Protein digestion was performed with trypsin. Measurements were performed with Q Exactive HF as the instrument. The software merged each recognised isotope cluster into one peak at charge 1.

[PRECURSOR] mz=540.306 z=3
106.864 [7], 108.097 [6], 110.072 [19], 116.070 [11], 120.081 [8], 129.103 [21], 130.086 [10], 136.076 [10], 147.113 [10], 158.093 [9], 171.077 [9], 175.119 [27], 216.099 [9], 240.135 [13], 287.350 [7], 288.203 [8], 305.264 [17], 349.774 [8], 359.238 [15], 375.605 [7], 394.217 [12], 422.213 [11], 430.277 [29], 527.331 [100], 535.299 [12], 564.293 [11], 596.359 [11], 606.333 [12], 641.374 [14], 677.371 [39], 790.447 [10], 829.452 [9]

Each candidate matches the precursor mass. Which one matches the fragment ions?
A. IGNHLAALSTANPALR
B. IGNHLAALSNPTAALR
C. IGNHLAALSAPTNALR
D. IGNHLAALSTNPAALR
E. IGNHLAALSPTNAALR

Pick D, IGNHLAALSTNPAALR.

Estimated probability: 99%
Fragment matches:
immonium H 110.072
y(1)-17 158.093
y(1) 175.119
internal TN 216.099
internal PAA 240.135
y(2) 288.203
y(3) 359.238
a(4) 394.217
b(4) 422.213
y(4) 430.277
y(5) 527.331
b(5) 535.299
b(6) 606.333
y(6) 641.374
b(7) 677.371
b(8) 790.447
y(8) 829.452